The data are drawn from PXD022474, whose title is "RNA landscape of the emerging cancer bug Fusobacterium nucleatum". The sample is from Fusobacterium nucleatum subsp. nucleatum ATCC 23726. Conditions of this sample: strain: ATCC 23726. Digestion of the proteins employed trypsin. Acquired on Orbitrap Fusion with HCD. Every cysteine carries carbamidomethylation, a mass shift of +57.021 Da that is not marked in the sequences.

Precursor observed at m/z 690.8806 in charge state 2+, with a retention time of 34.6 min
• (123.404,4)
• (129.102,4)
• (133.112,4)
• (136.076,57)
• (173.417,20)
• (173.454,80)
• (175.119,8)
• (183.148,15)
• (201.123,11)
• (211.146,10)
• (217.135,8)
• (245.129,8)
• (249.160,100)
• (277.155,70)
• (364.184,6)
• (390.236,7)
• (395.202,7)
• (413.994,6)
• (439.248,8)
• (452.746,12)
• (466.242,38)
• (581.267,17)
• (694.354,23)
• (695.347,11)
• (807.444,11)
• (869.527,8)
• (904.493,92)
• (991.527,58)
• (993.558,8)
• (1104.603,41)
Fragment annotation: 136.076 = imm Y; 175.119 = y1; 183.148 = internal PI-CO; 201.123 = internal LS; 211.146 = internal PI; 249.160 = a2; 277.155 = b2; 364.184 = internal YLS; 390.236 = b3; 395.202 = y3; 452.746 = y8++; 466.242 = y4; 581.267 = y5; 694.354 = y6; 807.444 = y7; 904.493 = y8; 991.527 = y9; 1104.603 = y10
Proposed peptide: LYLSPILDAYGR
ID confidence: 99%
Chemical formula: C65H101N15O18; Calculated mass: 1379.7449 Da; Matched intensity: 78%; Bonds covered: 9 of 11; Precursor neutral mass: 1379.747 Da